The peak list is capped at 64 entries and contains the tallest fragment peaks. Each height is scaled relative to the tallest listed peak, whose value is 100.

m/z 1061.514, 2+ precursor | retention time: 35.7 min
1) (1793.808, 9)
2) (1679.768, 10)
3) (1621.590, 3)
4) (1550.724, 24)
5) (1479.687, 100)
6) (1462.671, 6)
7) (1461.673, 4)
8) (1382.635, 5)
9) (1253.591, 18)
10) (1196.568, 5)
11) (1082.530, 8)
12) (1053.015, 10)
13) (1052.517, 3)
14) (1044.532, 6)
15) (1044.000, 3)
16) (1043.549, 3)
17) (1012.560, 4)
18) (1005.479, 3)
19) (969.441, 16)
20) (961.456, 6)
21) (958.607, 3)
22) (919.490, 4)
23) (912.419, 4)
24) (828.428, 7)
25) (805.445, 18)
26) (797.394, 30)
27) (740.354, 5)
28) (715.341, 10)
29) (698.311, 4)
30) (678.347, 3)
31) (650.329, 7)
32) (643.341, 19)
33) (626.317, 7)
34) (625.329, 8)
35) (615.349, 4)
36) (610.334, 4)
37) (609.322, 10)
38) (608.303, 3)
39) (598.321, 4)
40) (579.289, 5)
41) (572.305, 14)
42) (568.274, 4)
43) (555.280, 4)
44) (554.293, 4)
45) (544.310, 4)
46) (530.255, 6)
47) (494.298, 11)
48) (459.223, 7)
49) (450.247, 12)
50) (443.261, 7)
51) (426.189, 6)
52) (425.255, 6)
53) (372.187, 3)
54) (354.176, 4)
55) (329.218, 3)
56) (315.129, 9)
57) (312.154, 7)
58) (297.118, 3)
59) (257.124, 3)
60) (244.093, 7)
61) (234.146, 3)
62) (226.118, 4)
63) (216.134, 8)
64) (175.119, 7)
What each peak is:
175.119	y1
216.134	int. SK
244.093	int. NE
297.118	int. NEA-H2O
315.129	int. NEA
329.218	b3
354.176	int. KNE-H2O
372.187	int. KNE
425.255	b4-H2O
443.261	b4
450.247	y3
459.223	int. SKNE
544.310	a5
554.293	b5-H2O
555.280	b5-NH3
568.274	int. PEGNLG
572.305	b5
579.289	y4
615.349	a6
625.329	b6-H2O
626.317	b6-NH3
643.341	b6
650.329	y5
740.354	y13++
797.394	y6
912.419	y7
961.456	y17++
969.441	y8
1052.517	precursor-H2O++
1082.530	y9
1196.568	y10
1253.591	y11
1382.635	y12
1461.673	y13-H2O
1462.671	y13-NH3
1479.687	y13
1550.724	y14
1679.768	y15
1793.808	y16
Call: LSKNEAPEGNLGDFAEFQR (firm)
Mods: none
Molecular formula: C92H140N26O32
Calculated mass: 2121.0127 Da
Explained intensity: 74%
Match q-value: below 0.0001
Protein: General transcription factor 3C polypeptide 4 (GTF3C4, Q9UKN8)
Residues: 223-241
Organism: Homo sapiens
Measured neutral mass: 2121.013 Da
Stretches of unproven order: L1-S2, F17-Q18

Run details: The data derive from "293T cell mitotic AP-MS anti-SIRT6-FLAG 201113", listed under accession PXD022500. The sample under study is from Homo sapiens. Conditions of this sample: strain: HEK293T; material: cells; treatment: paclitaxel (mitotic arrest); time: mitosis; medium: DMEM with 10% fetal bovine serum; extract: anti-FLAG immunoprecipitation, in-gel digest. Cleaved with trypsin. Tandem mass spectra were obtained on Q Exactive HF by means of HCD fragmentation.